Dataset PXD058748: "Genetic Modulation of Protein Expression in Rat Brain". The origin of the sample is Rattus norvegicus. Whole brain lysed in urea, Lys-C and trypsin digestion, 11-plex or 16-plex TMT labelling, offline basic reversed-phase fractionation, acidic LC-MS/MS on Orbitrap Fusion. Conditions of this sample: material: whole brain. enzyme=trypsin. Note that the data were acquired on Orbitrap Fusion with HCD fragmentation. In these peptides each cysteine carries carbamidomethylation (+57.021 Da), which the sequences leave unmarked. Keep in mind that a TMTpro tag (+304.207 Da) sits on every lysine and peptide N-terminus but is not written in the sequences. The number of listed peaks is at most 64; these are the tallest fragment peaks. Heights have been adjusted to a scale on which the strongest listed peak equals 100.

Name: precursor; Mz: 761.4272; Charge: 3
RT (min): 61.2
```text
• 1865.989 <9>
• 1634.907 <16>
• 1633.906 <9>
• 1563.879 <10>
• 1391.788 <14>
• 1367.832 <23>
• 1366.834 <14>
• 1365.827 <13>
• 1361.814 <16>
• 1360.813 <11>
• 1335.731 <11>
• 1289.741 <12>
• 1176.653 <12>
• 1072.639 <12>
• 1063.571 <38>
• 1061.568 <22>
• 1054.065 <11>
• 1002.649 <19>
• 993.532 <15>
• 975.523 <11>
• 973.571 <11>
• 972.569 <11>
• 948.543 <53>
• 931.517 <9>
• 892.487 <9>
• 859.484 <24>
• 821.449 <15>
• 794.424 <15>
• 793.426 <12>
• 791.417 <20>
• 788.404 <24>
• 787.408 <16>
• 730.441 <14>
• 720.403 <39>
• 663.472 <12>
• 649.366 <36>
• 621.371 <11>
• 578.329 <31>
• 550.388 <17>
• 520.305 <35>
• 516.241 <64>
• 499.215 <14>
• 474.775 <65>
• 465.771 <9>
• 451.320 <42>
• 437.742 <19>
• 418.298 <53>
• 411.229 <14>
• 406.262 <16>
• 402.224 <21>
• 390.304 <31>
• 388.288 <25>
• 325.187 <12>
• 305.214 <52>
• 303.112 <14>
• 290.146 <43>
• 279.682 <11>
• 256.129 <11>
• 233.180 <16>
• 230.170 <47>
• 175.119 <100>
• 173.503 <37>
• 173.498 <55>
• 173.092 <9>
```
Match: LCAATATILDKPEDR [99%]
Theoretical neutral mass: 2281.2597 Da
Bond coverage: 13 of 14
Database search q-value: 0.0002
Species: Rattus norvegicus
Measured neutral mass: 2281.260 Da
Order not shown by the fragments: P12-E13
Marked peaks: 175.12 is y1, 290.15 is y2, 516.24 is y4, 948.54 is y5, 474.78 is y5(2+), 1063.57 is y6, 1176.65 is y7, 1289.74 is y8, 1633.91 is y12, 418.30 is b1, 578.33 is b2, 649.37 is b3, 720.40 is b4, 821.45 is b5, 892.49 is b6, 993.53 is b7, 499.22 is y4-NH3, 931.52 is y5-NH3, 465.77 is y5-H2O(2+), 975.52 is b7-H2O, 390.30 is a1, 621.37 is a3, 173.09 is int(AT), 303.11 is int(CAA), 305.21 is tag ion, 1634.91 is y12 M+1